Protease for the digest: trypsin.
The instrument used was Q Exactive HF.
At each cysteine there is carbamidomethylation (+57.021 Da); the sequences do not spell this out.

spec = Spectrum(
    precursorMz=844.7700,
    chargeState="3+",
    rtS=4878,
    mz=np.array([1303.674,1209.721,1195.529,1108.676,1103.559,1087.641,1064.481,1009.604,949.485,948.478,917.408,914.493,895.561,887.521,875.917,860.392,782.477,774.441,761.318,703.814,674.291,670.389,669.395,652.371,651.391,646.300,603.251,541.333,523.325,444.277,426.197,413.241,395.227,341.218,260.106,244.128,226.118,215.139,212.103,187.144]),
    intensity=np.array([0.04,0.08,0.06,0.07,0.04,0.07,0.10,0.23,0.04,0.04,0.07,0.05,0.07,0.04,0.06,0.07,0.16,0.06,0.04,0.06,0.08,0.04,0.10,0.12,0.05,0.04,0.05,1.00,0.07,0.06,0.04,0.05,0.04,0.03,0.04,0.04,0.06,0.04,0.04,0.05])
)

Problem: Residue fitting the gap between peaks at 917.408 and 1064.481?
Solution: The residue mass of phenylalanine (F) is 147.068, which matches the gap of 147.073.

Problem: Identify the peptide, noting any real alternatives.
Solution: DKCGAAASVGFMQTVNLLQPPTVK
Estimated confidence: secure, 99%
Runners-up: none

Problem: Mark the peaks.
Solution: {"b2-H2O": 226.118, "b2": 244.128, "int. MQ": 260.106, "int. NLL": 341.218, "int. PPTV": 395.227, "y4": 444.277, "y5-H2O": 523.325, "y5": 541.333, "b6": 603.251, "a7": 646.300, "y6-H2O": 651.391, "y6-NH3": 652.371, "y6": 669.395, "b7": 674.291, "b14-H2O++": 703.814, "b8": 761.318, "y7": 782.477, "b9": 860.392, "b17++": 875.917, "y8": 895.561, "b10": 917.408, "y9": 1009.604, "b11": 1064.481, "y10": 1108.676, "b12": 1195.529, "y11": 1209.721}

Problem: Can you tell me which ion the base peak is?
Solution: What appears at m/z 541.333 is y5, namely the last 5 residues (PPTVK), charge 1+.

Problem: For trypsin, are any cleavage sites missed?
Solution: 1 (after K2).

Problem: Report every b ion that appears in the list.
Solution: b2, b6, b7, b8, b9, b10, b11, b12 and b17.